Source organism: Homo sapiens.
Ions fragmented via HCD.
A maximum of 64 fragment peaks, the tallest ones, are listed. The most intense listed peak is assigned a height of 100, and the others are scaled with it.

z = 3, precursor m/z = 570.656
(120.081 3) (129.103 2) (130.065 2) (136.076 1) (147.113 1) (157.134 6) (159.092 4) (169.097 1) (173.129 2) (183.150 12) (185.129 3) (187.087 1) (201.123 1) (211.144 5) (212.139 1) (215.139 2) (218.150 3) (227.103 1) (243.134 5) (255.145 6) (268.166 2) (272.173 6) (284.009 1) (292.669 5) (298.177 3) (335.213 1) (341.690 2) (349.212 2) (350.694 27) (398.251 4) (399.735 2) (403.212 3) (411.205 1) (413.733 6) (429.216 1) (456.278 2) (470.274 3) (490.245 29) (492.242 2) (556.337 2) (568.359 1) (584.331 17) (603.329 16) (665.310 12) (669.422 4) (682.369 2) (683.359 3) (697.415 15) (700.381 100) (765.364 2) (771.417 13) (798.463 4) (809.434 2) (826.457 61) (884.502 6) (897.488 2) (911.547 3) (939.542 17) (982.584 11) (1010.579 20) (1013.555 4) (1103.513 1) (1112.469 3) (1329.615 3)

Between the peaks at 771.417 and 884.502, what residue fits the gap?
For a gap of 113.085, the match is leucine or isoleucine (L/I), with residue mass 113.084.

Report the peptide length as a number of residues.
The peptide has 14 residues.

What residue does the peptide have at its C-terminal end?
The residue is arginine (R).

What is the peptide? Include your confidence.
1) RQLWIELAPLSMPR (firm)

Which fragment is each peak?
272.17	y_2 +PR
403.21	y_3 +M
490.25	y_4 +S
603.33	y_5 +L
700.38	y_6 +P
350.69	y_6 2+
771.42	y_7 +A
884.50	y_8 +L
1013.56	y_9 +E
398.25	b_3 +RQL
584.33	b_4 +W
292.67	b_4 2+
697.42	b_5 +I
349.21	b_5 2+
826.46	b_6 +E
413.73	b_6 2+
939.54	b_7 +L
470.27	b_7 2+
1010.58	b_8 +A
255.15	y_2-NH3
682.37	y_6-H2O
683.36	y_6-NH3
341.69	y_6-H2O 2+
809.43	b_6-NH3
556.34	a_4
669.42	a_5
798.46	a_6
911.55	a_7
982.58	a_8
157.13	int LA-CO
169.10	int AP
173.13	int LS-CO
183.15	int PL-CO
185.13	int LA
201.12	int LS
211.14	int PL
215.14	int IE-CO
243.13	int IE
298.18	int PLS
411.21	int WIE-H2O
429.22	int WIE
159.09	immonium W

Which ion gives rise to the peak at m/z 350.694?
The peak at m/z 350.694 comes from y_6 2+, that is, the last 6 residues (PLSMPR), charge 2+.

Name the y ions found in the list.
y2, y3, y4, y5, y6, y7, y8 and y9.

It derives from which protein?
Gigaxonin (GAN, Q9H2C0), residues 303 to 316.

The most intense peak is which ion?
You are looking at y_6 at m/z 700.381, which corresponds to the last 6 residues (PLSMPR), charge 1+.